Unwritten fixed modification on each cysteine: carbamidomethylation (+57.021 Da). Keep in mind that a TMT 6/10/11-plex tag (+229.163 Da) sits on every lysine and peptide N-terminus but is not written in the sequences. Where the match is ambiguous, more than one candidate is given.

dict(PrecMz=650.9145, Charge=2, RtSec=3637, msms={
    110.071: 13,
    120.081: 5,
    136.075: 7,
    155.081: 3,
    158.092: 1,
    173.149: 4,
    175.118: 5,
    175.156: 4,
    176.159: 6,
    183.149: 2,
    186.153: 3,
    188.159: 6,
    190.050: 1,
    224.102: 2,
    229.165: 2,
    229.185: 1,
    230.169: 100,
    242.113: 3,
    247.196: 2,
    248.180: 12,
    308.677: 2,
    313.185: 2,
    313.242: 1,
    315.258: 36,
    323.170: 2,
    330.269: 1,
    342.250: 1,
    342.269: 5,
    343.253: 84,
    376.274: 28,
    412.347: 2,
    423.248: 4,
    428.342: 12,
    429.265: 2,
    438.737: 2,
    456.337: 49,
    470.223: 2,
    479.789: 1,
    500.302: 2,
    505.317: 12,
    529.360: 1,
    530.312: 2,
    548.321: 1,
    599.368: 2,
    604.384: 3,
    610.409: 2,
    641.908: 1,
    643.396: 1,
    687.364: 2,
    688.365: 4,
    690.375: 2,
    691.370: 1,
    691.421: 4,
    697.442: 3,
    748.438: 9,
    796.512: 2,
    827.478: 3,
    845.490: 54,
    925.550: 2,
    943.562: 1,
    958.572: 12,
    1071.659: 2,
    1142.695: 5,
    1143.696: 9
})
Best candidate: LLPGSVEK
Estimated confidence: confident
Modifications: only the fixed ones; Formula: C54[13C]8H107N11[15N]2O16; Mass error: -1.8 ppm; Organism: Mus musculus; Observed mass: 1299.814 Da; Stretches of unproven order: none
Annotated peaks: int PG = 155.08 | int PGS-H2O = 224.10 | intact tag = 230.17 | int PGS = 242.11 | a1 = 315.26 | b1 = 343.25 | y1 = 376.27 | y6^2 = 423.25 | a2 = 428.34 | b2 = 456.34 | int PGSVE = 470.22 | y7^2 = 479.79 | y2 = 505.32 | y3 = 604.38 | b4 = 610.41 | precursor-H2O^2 = 641.91 | y4 = 691.42 | b5 = 697.44 | y5 = 748.44 | b6 = 796.51 | y6-H2O = 827.48 | y6 = 845.49 | b7 = 925.55 | y7 = 958.57

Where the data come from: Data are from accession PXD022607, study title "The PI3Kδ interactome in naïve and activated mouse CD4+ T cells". This one is from Mus musculus. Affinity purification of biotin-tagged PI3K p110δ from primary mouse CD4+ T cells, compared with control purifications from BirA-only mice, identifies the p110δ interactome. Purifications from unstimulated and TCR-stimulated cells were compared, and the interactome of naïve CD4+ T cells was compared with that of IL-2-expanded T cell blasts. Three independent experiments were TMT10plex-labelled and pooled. Recorded for this sample: material: CD4+ T cell blasts; extract: streptavidin affinity purification; mixed: p110δ-AviTag vs control pull-down, unstimulated vs TCR-stimulated. Protein cleavage by trypsin. Fragmentation by HCD; spectra measured on Q Exactive Plus.